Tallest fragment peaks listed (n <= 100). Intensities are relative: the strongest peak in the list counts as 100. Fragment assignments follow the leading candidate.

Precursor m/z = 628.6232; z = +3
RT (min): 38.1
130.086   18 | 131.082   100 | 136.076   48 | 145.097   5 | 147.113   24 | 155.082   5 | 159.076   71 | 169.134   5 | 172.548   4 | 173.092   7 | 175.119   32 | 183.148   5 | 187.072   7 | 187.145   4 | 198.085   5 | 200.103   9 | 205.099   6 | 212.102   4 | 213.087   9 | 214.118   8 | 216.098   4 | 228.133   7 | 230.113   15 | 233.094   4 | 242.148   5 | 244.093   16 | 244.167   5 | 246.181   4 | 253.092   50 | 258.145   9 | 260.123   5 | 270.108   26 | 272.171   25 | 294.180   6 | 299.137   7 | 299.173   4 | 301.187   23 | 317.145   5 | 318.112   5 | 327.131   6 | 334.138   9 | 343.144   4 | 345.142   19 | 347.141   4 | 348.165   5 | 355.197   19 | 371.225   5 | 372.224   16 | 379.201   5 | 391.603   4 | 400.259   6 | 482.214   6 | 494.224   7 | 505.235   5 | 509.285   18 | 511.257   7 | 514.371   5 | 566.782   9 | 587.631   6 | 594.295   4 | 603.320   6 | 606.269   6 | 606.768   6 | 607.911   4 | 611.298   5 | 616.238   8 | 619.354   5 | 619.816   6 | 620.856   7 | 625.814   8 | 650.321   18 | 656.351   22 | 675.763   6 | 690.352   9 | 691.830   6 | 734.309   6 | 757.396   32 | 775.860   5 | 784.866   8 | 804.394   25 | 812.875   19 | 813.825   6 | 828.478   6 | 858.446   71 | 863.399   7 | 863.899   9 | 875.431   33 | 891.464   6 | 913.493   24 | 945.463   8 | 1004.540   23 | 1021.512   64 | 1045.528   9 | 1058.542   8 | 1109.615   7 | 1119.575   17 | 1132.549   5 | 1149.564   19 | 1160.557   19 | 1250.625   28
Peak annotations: 147.113: y1 +K; 244.167: y2 +P; 301.187: y3 +G; 372.224: y4 +A; 509.285: y5 +H; 656.351: y6 +F; 757.396: y7 +T; 379.201: y7²⁺; 858.446: y8 +T; 1021.512: y9 +Y; 511.257: y9²⁺; 1149.564: y10 +Q; 1250.625: y11 +T; 625.814: y11²⁺; 812.875: y15²⁺; 863.399: y16²⁺ +T; 159.076: b2 +SA; 260.123: b3 +T; 317.145: b4 +G; 130.086: y1-NH3; 355.197: y4-NH3; 1132.549: y10-NH3; 299.137: b4-H2O; 616.238: b7-H2O; 131.082: a2; 145.097: AT-CO internal; 155.082: GP internal; 173.092: AT internal; 187.072: GE internal; 198.085: TGG-H2O internal; 205.099: MT-CO internal; 212.102: TQ-H2O internal; 216.098: TGG internal; 230.113: TQ internal; 233.094: MT internal; 244.093: GGE internal; 318.112: GEM internal; 345.142: TGGE internal; 494.224: TQYT internal; 136.076: imm(Y); 863.899: y16²⁺ isotope
Ranked matches:
1. SATGGEMTQYTTFHAGPK: 99%
PTMs: none; Molecular formula: C81H122N22O28S; Error: -2.2 ppm; Intensity explained: 57%; Bond coverage: 14 of 17; From protein: Iron-sulfur cluster binding protein (Pden_2925, A1B665); Location: 261-278; Measured neutral mass: 1882.848 Da; Order taken from the database: S1-A2, G5-M7

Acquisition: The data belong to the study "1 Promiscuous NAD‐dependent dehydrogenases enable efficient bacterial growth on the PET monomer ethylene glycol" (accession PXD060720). The biological material was derived from Paracoccus denitrificans SD1. The protease here was trypsin. Spectra were recorded on Orbitrap Exploris 480 using HCD fragmentation.